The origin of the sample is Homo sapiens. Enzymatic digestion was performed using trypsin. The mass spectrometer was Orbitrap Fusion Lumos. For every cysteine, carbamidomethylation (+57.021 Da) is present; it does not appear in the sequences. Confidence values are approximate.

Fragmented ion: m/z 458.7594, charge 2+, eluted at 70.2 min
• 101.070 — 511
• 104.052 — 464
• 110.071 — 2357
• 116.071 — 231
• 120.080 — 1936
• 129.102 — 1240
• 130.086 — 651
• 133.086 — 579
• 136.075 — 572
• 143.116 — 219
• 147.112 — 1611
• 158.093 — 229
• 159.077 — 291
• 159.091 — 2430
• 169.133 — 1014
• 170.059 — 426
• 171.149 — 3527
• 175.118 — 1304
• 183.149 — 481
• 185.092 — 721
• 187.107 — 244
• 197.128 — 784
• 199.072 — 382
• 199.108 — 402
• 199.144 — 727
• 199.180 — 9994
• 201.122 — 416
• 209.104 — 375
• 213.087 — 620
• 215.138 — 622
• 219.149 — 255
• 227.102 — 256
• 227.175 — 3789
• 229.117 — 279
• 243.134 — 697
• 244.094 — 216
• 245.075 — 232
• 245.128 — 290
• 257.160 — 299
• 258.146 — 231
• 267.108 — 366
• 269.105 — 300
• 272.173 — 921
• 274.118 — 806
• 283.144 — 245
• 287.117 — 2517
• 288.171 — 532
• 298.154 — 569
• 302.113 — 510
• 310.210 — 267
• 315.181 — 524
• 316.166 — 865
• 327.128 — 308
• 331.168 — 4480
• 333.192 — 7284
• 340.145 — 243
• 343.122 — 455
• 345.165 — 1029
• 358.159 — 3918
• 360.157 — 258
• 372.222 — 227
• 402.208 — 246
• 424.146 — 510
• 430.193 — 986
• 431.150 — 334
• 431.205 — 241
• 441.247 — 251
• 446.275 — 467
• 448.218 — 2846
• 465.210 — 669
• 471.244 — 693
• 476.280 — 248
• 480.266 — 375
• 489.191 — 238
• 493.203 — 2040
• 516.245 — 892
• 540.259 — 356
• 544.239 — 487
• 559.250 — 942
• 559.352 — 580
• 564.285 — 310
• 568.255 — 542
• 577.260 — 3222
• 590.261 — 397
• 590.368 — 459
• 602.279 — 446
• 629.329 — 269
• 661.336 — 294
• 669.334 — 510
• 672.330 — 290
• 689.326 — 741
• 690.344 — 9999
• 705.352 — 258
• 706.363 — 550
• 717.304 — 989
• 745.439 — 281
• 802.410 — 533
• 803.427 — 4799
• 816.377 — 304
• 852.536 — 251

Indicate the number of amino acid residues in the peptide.
Residues: 7.

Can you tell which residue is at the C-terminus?
Lysine, i.e. K.

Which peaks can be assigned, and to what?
{"y1": 147.112, "y2": 333.192, "y3": 448.218, "y4": 577.260, "y5": 690.344, "y6": 803.427, "b2": 227.175, "y1-H2O": 129.102, "y1-NH3": 130.086, "y2-H2O": 315.181, "y2-NH3": 316.166, "y4-H2O": 559.250, "y5-H2O": 672.330, "a2": 199.180, "internal IE-CO": 215.138, "internal IE": 243.134, "internal ED": 245.075, "internal DW-CO": 274.118, "internal DW": 302.113, "internal IED": 358.159, "internal LIED": 471.244, "internal IEDW": 544.239, "imm W": 159.091}

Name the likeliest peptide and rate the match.
ILIEDWK, very strong